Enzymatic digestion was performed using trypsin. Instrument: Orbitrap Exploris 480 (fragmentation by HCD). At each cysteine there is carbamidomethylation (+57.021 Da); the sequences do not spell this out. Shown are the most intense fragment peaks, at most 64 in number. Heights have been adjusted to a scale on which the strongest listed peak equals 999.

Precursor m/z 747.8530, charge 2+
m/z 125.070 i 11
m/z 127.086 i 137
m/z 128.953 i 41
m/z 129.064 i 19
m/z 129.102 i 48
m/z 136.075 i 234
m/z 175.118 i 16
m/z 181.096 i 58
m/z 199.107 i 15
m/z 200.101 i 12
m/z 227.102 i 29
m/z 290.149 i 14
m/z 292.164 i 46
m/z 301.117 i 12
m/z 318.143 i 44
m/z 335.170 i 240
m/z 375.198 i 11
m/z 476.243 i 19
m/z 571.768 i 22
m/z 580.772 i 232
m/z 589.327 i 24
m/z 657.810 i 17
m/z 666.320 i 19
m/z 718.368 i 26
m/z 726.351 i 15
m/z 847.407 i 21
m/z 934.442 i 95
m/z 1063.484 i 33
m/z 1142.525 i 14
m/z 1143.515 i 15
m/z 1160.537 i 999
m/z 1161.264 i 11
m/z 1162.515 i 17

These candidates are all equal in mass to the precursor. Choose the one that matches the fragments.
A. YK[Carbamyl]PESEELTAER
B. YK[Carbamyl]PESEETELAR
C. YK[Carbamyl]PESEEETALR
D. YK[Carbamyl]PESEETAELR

Option A, YK[Carbamyl]PESEELTAER.

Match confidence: highly likely
Assigned peaks: imm Y at 136.075 | y(1) at 175.118 | internal PE-CO at 199.107 | internal PE at 227.102 | b(2)-NH3 at 318.143 | b(2) at 335.170 | y(3) at 375.198 | y(4) at 476.243 | y(10)-H2O^2 at 571.768 | y(10)^2 at 580.772 | y(5) at 589.327 | y(11)-NH3^2 at 657.810 | y(11)^2 at 666.320 | y(6) at 718.368 | y(7) at 847.407 | y(8) at 934.442 | y(9) at 1063.484 | y(10)-H2O at 1142.525 | y(10)-NH3 at 1143.515 | y(10) at 1160.537